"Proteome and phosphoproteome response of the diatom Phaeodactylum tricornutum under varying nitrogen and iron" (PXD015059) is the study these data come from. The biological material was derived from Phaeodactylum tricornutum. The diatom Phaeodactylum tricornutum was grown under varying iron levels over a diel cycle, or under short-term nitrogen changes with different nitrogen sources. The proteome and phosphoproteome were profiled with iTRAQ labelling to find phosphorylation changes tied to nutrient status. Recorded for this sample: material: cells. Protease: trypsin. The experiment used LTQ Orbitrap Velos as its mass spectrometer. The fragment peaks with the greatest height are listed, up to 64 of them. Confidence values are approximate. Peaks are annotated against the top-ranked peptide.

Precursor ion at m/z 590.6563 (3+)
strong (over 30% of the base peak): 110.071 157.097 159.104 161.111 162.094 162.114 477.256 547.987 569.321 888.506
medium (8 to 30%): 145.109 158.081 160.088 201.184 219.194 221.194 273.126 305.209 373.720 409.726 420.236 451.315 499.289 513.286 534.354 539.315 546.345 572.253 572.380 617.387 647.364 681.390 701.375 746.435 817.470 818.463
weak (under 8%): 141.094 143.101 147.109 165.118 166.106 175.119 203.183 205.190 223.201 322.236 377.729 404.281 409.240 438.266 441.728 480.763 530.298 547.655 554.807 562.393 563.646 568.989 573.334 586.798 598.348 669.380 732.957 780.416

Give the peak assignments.
451.315 = y1 +K[+304.2054] | 598.348 = y2 +M[+15.9949] | 441.728 = y4^2 +HM[+15.9949] | 420.236 = b1 +[+304.2054]-D | 647.364 = b3 +QV | 746.435 = b4 +V | 817.470 = b5 +A | 888.506 = b6 +A | 513.286 = b7^2 +H | 586.798 = b8^2 +M[+15.9949] | 534.354 = y2-CH4SO | 681.390 = y3-CH4SO | 409.726 = y4-CH4SO^2 | 530.298 = b2-H2O | 569.321 = precursor-CH4SO^3 | 110.071 = H immonium | 305.209 = cleaved tag

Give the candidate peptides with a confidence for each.
[+304.2054]-DQVVAAHM[+15.9949]M[+15.9949]K[+304.2054]
Chance of being right: 0.99
Alternative assignments: -

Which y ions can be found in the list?
y1, y2 and y4.

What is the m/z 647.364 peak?
Assignment for m/z 647.364: b3, i.e. the first 3 residues (DQV), charge 1+.

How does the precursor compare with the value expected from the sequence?
Calculated m/z: 590.6548; error: +2.6 ppm.